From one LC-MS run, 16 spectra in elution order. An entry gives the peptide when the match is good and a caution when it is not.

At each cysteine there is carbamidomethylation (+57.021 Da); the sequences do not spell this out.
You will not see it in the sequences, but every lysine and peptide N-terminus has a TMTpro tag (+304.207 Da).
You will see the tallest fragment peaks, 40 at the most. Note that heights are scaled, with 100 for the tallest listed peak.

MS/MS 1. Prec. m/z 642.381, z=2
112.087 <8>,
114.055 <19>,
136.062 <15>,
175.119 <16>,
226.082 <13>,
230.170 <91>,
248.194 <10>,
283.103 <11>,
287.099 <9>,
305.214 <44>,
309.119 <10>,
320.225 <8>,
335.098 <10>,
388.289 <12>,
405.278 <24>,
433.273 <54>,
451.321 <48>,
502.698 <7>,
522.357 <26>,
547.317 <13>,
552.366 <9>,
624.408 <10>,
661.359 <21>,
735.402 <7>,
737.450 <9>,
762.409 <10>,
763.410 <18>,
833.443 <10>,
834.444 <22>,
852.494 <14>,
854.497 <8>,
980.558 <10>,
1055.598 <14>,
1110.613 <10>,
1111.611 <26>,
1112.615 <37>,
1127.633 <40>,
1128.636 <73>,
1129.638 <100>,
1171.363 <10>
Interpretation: QANGSAK [70%]; or QNAGSAK [15%]
Peak assignments, taking the likeliest candidate: [(305.214, "cleaved tag"), (405.278, "a1"), (433.273, "b1"), (451.321, "y1"), (522.357, "y2"), (762.409, "b5"), (833.443, "b6")]

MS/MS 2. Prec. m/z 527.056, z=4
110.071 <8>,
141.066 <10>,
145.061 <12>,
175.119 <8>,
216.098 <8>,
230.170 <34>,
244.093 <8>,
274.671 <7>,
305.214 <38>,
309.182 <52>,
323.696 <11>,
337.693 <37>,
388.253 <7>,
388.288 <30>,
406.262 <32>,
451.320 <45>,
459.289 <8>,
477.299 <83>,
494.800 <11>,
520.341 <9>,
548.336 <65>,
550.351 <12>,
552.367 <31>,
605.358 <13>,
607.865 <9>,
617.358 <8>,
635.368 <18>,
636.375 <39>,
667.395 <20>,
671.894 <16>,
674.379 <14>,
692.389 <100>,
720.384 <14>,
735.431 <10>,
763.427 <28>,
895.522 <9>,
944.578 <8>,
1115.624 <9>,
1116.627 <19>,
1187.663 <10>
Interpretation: TAASGAAGDKDTK [99%]
Modifications: only the fixed ones
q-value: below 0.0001
Protein's organism: Homo sapiens
Peak assignments: [(145.061, "internal-SG"), (216.098, "internal-ASG"), (244.093, "internal-AGD"), (305.214, "cleaved tag"), (406.262, "b1"), (451.320, "y1"), (459.289, "b2-H2O"), (477.299, "b2"), (520.341, "a3"), (548.336, "b3"), (550.351, "y4++"), (552.367, "y2"), (605.358, "internal-GDK"), (607.865, "y5++"), (617.358, "b4-H2O"), (635.368, "b4"), (636.375, "y6++"), (667.395, "y3"), (671.894, "y7++"), (674.379, "b5-H2O"), (692.389, "b5"), (720.384, "internal-GDKD"), (735.431, "a6"), (763.427, "b6")]

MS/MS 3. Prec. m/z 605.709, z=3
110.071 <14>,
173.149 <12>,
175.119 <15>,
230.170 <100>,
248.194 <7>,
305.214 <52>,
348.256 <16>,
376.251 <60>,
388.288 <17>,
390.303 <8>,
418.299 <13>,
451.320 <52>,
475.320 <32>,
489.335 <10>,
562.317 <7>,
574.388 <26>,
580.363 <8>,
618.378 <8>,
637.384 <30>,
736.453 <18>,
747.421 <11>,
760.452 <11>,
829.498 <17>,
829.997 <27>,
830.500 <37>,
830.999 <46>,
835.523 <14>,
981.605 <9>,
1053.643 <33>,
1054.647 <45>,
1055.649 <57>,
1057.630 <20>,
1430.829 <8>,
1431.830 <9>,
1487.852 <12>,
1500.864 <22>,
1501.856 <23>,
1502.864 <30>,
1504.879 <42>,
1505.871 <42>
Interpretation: AIEEANKK [98%]
Modifications: only the fixed ones
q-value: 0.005
Protein's organism: Homo sapiens
Peak assignments: [(305.214, "cleaved tag"), (348.256, "a1"), (376.251, "b1"), (451.320, "y1"), (489.335, "b2"), (618.378, "b3"), (747.421, "b4")]

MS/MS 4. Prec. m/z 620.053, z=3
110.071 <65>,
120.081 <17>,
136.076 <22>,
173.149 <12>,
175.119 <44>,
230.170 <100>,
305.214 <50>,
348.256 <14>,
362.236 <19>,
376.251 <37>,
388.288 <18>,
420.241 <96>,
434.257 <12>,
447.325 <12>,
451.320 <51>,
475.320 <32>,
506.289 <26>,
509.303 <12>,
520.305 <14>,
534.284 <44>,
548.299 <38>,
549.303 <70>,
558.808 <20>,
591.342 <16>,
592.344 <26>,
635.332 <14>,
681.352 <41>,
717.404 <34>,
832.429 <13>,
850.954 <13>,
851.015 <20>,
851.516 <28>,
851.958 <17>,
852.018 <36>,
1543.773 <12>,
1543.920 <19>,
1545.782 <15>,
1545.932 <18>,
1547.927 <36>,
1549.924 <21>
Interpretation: AVLEEKEK [90%]
Modifications: only the fixed ones
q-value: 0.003
Protein's organism: Homo sapiens
Peak assignments: [(305.214, "cleaved tag"), (348.256, "a1"), (376.251, "b1"), (447.325, "a2"), (451.320, "y1"), (475.320, "b2")]

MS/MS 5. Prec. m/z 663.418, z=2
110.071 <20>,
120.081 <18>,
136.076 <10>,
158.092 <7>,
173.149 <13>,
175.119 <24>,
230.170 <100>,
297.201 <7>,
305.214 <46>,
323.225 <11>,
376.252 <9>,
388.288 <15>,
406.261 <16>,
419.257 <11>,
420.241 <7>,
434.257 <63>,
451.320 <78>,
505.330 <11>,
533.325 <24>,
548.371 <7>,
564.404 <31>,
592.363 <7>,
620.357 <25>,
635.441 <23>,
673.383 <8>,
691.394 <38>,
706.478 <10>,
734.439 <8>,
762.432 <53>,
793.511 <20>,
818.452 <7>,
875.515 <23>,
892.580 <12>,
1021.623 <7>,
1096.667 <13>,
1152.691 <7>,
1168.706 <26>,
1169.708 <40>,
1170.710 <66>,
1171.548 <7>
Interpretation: EVSAALK [99%]
Modifications: only the fixed ones
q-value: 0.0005
Protein's organism: Homo sapiens
Peak assignments: [(305.214, "cleaved tag"), (406.261, "a1"), (434.257, "b1"), (451.320, "y1"), (505.330, "a2"), (533.325, "b2"), (564.404, "y2"), (592.363, "a3"), (620.357, "b3"), (635.441, "y3"), (673.383, "b4-H2O"), (691.394, "b4"), (706.478, "y4"), (734.439, "a5"), (762.432, "b5"), (793.511, "y5"), (875.515, "b6"), (892.580, "y6")]

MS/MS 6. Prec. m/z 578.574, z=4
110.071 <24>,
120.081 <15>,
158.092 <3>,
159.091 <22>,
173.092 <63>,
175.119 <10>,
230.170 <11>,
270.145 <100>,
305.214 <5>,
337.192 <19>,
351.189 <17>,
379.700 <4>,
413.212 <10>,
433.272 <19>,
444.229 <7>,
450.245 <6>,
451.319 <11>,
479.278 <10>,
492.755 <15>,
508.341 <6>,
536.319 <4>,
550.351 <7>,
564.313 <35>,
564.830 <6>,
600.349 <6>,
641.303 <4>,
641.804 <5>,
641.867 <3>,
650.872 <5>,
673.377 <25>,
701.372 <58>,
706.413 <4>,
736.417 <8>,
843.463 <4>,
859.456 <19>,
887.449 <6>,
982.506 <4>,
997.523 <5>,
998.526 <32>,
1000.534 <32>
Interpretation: KFEDATVQSDMK [90%]
Modifications: only the fixed ones
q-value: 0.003
Protein's organism: Homo sapiens
Peak assignments: [(120.081, "imm(F)"), (305.214, "cleaved tag"), (451.319, "y1"), (564.830, "b4++"), (600.349, "b5++"), (641.867, "b6-H2O++"), (650.872, "b6++")]

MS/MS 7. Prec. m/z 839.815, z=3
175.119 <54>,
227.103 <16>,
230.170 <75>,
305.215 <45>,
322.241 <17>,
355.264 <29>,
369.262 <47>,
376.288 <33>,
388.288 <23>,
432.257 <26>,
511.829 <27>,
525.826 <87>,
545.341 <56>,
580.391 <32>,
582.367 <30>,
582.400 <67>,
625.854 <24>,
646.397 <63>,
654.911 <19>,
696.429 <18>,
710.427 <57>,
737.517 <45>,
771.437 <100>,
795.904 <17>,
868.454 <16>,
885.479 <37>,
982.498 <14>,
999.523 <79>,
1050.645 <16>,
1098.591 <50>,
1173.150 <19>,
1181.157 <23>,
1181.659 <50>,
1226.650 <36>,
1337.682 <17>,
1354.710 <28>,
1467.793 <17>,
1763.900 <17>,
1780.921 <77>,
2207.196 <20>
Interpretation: KPSEIQQVNNPELGLSR [99%]
Modifications: only the fixed ones
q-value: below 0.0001
Protein's organism: Homo sapiens
Peak assignments: [(175.119, "y1"), (227.103, "internal-PE"), (305.215, "cleaved tag"), (369.262, "b1++"), (432.257, "y4"), (525.826, "b4++"), (545.341, "y5"), (582.367, "b5++"), (646.397, "b6++"), (710.427, "b7++"), (737.517, "b1"), (771.437, "y7"), (868.454, "y8-NH3"), (885.479, "y8"), (982.498, "y9-NH3"), (999.523, "y9"), (1050.645, "b4"), (1098.591, "y10"), (1226.650, "y11"), (1337.682, "y12-NH3"), (1354.710, "y12"), (1467.793, "y13"), (1763.900, "y16-NH3"), (1780.921, "y16")]

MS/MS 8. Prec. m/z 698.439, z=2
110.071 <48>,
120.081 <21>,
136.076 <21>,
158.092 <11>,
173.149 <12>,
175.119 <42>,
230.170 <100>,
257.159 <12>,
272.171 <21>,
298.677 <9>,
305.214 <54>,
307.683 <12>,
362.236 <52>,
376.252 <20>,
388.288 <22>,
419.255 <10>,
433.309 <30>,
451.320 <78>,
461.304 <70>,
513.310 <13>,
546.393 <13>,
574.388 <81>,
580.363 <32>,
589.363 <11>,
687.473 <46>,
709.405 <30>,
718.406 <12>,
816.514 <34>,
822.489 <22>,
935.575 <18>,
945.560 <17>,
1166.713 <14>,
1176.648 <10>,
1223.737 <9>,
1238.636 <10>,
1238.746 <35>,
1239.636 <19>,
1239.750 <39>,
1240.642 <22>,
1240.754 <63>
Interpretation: GVLLEEK [99%]
Modifications: only the fixed ones
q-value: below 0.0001
Protein's organism: Homo sapiens
Peak assignments: [(305.214, "cleaved tag"), (362.236, "b1"), (433.309, "a2"), (451.320, "y1"), (461.304, "b2"), (546.393, "a3"), (574.388, "b3"), (580.363, "y2"), (687.473, "b4"), (709.405, "y3"), (816.514, "b5"), (822.489, "y4"), (935.575, "y5"), (945.560, "b6")]

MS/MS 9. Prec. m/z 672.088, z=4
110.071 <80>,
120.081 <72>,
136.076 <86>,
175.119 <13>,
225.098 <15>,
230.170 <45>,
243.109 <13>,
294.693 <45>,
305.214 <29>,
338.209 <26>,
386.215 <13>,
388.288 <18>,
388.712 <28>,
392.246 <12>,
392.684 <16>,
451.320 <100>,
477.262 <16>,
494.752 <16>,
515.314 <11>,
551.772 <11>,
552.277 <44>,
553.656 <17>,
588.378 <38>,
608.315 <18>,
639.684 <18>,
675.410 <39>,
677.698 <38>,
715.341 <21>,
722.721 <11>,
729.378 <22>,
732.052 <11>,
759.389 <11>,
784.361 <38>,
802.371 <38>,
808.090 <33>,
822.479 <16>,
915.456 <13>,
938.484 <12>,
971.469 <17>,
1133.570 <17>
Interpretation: SCYSLANQLELNPDFSRPNR [99%]
Modifications: only the fixed ones
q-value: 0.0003
Protein's organism: Homo sapiens
Peak assignments: [(120.081, "imm(F)"), (136.076, "imm(Y)"), (175.119, "y1"), (243.109, "internal-NQ"), (305.214, "cleaved tag"), (386.215, "y3"), (388.712, "y6++"), (392.246, "b1"), (494.752, "y8++"), (551.772, "y9++"), (552.277, "b2"), (608.315, "y10++"), (715.341, "b3"), (729.378, "y12++"), (759.389, "y6-NH3"), (784.361, "b4-H2O"), (802.371, "b4"), (915.456, "b5"), (971.469, "y8-NH3")]

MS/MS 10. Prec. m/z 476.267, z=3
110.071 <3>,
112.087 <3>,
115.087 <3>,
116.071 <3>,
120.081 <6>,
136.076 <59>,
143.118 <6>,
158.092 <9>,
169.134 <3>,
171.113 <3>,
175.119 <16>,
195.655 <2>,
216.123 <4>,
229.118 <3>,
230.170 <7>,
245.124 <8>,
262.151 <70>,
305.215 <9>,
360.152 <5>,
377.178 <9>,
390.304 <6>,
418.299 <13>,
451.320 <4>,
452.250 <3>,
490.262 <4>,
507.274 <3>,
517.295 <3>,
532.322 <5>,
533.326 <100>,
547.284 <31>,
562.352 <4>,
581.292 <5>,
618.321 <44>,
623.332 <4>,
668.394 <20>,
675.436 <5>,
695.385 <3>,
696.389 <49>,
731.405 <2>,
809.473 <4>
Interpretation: IDYIAGLDSR [99%]
Modifications: only the fixed ones
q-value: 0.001
Protein's organism: Homo sapiens
Peak assignments: [(112.087, "imm(R-NH3)"), (136.076, "imm(Y)"), (143.118, "internal-GL-CO"), (158.092, "y1-NH3"), (171.113, "internal-GL"), (175.119, "y1"), (229.118, "internal-LD"), (245.124, "y2-NH3"), (262.151, "y2"), (305.215, "cleaved tag"), (360.152, "y3-NH3"), (377.178, "y3"), (390.304, "a1"), (418.299, "b1"), (490.262, "y4"), (533.326, "b2"), (547.284, "y5"), (618.321, "y6"), (668.394, "a3"), (696.389, "b3"), (731.405, "y7"), (809.473, "b4")]

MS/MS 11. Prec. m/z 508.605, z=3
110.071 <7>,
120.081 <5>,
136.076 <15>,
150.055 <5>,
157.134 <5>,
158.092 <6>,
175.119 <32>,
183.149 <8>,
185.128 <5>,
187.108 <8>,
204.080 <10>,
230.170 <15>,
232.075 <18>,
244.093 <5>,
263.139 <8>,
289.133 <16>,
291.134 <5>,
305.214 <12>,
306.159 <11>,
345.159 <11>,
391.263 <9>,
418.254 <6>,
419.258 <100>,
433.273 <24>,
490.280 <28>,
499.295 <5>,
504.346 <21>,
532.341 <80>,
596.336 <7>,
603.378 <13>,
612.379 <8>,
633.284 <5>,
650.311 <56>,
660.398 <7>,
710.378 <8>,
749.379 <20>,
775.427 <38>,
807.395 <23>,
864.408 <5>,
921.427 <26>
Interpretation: NLAGDVCAIMR [99%]
Modifications: only the fixed ones
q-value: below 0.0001
Protein's organism: Homo sapiens
Peak assignments: [(157.134, "internal-LA-CO"), (158.092, "y1-NH3"), (175.119, "y1"), (185.128, "internal-LA"), (204.080, "internal-CA-CO"), (232.075, "internal-CA"), (244.093, "internal-AGD"), (289.133, "y2-NH3"), (305.214, "cleaved tag"), (306.159, "y2"), (345.159, "internal-CAI"), (391.263, "a1"), (419.258, "b1"), (490.280, "y4"), (504.346, "a2"), (532.341, "b2"), (603.378, "b3"), (633.284, "y5-NH3"), (650.311, "y5"), (660.398, "b4"), (749.379, "y6"), (775.427, "b5"), (864.408, "y7"), (921.427, "y8")]

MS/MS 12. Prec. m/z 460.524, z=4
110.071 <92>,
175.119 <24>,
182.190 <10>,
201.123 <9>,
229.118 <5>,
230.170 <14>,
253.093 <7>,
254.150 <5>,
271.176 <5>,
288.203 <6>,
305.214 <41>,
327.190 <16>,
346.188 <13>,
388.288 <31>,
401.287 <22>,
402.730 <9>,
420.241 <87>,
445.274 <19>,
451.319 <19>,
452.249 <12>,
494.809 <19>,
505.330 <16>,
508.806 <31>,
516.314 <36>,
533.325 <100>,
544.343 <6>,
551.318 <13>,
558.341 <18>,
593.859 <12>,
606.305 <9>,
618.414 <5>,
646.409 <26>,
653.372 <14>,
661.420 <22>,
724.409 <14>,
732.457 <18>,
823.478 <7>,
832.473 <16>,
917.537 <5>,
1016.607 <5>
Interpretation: DRDLLVVAHDLIR [99%]
Modifications: only the fixed ones
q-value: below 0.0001
Protein's organism: Homo sapiens
Peak assignments: [(110.071, "imm(H)"), (175.119, "y1"), (201.123, "internal-DL-CO"), (229.118, "internal-DL"), (253.093, "internal-HD"), (271.176, "y2-NH3"), (288.203, "y2"), (305.214, "cleaved tag"), (327.190, "y5++"), (346.188, "b3++"), (401.287, "y3"), (402.730, "b4++"), (420.241, "b1"), (508.806, "b6++"), (516.314, "y4"), (558.341, "b7++"), (593.859, "b8++"), (653.372, "y5"), (724.409, "y6"), (823.478, "y7"), (917.537, "b5"), (1016.607, "b6")]

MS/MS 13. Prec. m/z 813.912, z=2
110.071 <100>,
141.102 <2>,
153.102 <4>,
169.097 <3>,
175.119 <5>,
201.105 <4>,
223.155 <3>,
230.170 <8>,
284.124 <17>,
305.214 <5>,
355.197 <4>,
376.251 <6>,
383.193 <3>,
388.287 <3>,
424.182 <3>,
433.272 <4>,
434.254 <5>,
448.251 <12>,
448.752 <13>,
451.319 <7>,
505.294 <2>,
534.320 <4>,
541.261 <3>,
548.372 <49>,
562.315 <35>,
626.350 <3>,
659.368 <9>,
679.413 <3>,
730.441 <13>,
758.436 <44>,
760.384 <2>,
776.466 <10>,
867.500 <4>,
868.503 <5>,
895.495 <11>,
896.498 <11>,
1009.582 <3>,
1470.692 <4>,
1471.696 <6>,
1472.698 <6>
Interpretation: EYYFAITMER [90%]
Modifications: only the fixed ones
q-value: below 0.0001
Protein's organism: Homo sapiens
Peak assignments: [(175.119, "y1"), (305.214, "cleaved tag"), (434.254, "b1"), (760.384, "b3")]
Likely co-fragmented peptide: AGEPVHIPADVTGLPMPK, 3+, precursor 813.13. Ions: b2 433.272, y1 451.319, y2 548.372, b3 562.315, b4 659.368, y3 679.413, b5 758.436, y4 776.466, b6 895.495

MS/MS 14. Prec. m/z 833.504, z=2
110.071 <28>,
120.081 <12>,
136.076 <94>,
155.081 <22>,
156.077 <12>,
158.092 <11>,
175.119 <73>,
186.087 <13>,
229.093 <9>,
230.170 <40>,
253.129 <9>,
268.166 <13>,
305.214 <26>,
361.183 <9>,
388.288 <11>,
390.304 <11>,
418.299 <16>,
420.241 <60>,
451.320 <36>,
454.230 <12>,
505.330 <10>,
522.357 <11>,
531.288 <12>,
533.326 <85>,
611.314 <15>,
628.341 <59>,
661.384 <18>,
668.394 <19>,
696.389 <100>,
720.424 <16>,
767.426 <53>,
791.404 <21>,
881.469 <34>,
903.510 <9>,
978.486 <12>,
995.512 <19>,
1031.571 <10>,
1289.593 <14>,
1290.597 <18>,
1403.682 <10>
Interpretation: IQDLEQLAK [85%]; or IDQLEQLAK [5%]
Modifications: only the fixed ones
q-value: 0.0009
Protein's organism: Homo sapiens
Peak assignments, taking the likeliest candidate: [(305.214, "cleaved tag"), (390.304, "a1"), (418.299, "b1"), (451.320, "y1"), (505.330, "y2-NH3"), (522.357, "y2"), (661.384, "b3"), (903.510, "b5"), (1031.571, "b6")]

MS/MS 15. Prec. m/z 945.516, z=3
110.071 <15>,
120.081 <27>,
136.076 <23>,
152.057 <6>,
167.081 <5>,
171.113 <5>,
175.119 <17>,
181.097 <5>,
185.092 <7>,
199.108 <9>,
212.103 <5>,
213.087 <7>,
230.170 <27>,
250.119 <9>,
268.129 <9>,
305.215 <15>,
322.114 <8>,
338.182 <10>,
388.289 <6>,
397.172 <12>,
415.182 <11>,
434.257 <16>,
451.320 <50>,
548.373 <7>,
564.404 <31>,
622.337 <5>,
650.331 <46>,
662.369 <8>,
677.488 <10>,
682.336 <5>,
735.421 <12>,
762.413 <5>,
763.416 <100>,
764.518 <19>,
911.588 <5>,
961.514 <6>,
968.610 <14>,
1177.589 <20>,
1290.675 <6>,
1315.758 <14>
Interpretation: ESEIPTSEIQTPSYGFSLLK [99%]
Modifications: only the fixed ones
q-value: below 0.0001
Protein's organism: Homo sapiens
Peak assignments: [(120.081, "imm(F)"), (136.076, "imm(Y)"), (167.081, "internal-PS-H2O"), (171.113, "internal-PT-CO"), (181.097, "internal-PT-H2O"), (185.092, "internal-PS"), (199.108, "internal-PT"), (305.215, "cleaved tag"), (415.182, "internal-PTSE"), (434.257, "b1"), (451.320, "y1"), (564.404, "y2"), (622.337, "a3"), (650.331, "b3"), (677.488, "y3"), (735.421, "a4"), (763.416, "b4"), (764.518, "y4"), (911.588, "y5"), (961.514, "b6"), (968.610, "y6"), (1177.589, "b8"), (1290.675, "b9"), (1315.758, "y9")]

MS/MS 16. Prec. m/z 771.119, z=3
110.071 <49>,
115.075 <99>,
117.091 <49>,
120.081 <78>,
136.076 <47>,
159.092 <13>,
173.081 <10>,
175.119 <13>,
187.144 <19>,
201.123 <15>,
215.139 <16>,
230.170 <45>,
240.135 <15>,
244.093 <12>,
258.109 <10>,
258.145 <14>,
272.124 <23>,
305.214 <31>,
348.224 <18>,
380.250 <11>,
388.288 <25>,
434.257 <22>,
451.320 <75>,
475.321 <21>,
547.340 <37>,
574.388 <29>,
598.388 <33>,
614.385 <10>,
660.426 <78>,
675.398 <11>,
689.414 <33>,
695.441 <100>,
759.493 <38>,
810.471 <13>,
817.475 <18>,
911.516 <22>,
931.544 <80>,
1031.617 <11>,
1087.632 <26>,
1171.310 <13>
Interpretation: EILVGDVGVTITDPFK [99%]
Modifications: only the fixed ones
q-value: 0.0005
Protein's organism: Homo sapiens
Peak assignments: [(120.081, "imm(F)"), (187.144, "internal-TI-CO"), (201.123, "internal-VT"), (215.139, "internal-TI"), (240.135, "internal-GVT-H2O"), (258.145, "internal-GVT"), (272.124, "internal-VGD"), (305.214, "cleaved tag"), (348.224, "y3++"), (434.257, "b1"), (451.320, "y1"), (547.340, "b2"), (598.388, "y2"), (660.426, "b3"), (695.441, "y3"), (759.493, "b4"), (810.471, "y4"), (911.516, "y5"), (931.544, "b6"), (1087.632, "b8")]

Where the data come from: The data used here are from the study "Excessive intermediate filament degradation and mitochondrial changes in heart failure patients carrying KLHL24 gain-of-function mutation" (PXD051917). Sample from Homo sapiens. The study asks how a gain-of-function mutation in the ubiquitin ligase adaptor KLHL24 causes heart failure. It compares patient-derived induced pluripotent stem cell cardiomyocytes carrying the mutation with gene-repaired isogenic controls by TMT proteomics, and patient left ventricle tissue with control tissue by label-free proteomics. The peptides result from digestion with trypsin. Tandem mass spectra were obtained on Orbitrap Exploris 480 by means of HCD fragmentation.